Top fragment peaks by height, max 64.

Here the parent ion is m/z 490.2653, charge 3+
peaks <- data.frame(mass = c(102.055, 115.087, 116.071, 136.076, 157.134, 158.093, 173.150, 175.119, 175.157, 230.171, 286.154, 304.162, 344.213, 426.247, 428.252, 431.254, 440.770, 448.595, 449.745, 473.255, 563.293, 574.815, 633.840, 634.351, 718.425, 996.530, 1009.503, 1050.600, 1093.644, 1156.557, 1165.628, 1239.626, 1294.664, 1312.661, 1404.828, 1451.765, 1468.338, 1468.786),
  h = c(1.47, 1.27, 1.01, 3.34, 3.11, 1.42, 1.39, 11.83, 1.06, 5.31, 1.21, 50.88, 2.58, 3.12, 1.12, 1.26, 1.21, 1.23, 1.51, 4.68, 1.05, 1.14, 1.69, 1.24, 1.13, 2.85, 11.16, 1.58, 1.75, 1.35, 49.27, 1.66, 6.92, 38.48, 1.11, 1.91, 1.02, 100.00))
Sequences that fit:
1. [TMT6plex]-NEYGK[TMT6plex]DER: 98%
Modified residues: a TMT 6/10/11-plex tag on the N-terminus and a TMT 6/10/11-plex tag on K5
Chemical formula: C57[13C]8H103N15[15N]2O21
Monoisotopic mass: 1467.7724 Da
Matched intensity: 75%
Cleavages seen: 5 of 7
Neutral mass: 1467.774 Da
Order not shown by the fragments: Y3-K5
Fragment annotation:
- 1468.786: parent
- 304.162: y2
- 1165.628: b6
- 175.119: y1
- 1294.664: b7
- 230.171: whole tag
- 473.255: b2
- 136.076: Imm-Y
- 996.530: y6
- 344.213: b1
- 1050.600: b5
- 102.055: Imm-E
- 158.093: y1-NH3
- 286.154: y2-H2O
- 563.293: y7++

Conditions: The sample originates from Mus musculus. The sample: material: brain myelin; mixed conditions: wild type and FA2H knockout at 6, 13 and 17 months. Protein digestion was performed with trypsin. What were the spectra measured on? LTQ Orbitrap Velos. Processing: isotope clusters collapsed and converted to charge 1; other peaks left as measured.